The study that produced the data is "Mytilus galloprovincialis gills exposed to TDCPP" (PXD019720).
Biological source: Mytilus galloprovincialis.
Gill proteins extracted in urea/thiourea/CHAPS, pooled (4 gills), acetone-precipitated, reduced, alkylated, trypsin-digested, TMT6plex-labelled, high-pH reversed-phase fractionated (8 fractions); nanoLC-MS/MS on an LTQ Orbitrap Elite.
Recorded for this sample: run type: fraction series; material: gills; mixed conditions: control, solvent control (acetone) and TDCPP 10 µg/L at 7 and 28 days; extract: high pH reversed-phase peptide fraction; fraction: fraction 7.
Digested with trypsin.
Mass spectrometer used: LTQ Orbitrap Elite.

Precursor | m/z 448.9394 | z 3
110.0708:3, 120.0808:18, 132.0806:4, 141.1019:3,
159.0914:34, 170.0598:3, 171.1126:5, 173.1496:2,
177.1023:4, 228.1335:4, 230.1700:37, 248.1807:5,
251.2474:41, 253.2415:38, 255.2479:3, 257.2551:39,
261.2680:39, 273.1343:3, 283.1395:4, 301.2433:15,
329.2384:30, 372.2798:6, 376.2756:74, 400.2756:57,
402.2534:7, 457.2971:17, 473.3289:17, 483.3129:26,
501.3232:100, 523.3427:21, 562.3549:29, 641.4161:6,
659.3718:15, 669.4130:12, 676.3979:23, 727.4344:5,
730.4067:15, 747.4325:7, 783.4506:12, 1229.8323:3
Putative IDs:
#1 [TMT6plex]-VATPANWK[TMT6plex] (0.99)
PTMs: a TMT 6/10/11-plex tag on the N-terminus and a TMT 6/10/11-plex tag on K8
Elemental formula: C57[13C]8H103N13[15N]2O15
Theoretical neutral mass: 1343.7967 Da
Matched intensity: 66%
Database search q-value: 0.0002
Source protein: Peroxiredoxin 6, 1-Cys peroxiredoxin (MGAL_10B004040, A0A8B6FA66)
Location: 179-186
Order not fixed by the main ion series: none
Fragment ions: 376.28 = y1 +K[TMT6plex], 562.35 = y2 +W, 676.40 = y3 +N, 747.43 = y4 +A, 329.24 = b1 +[TMT6plex]-V, 400.28 = b2 +A, 501.32 = b3 +T, 669.41 = b5 +PA, 783.45 = b6 +N, 659.37 = y3-NH3, 730.41 = y4-NH3, 483.31 = b3-H2O, 301.24 = a1, 372.28 = a2, 473.33 = a3, 641.42 = a5, 283.14 = internal PAN, 159.09 = immonium W, 230.17 = tag ion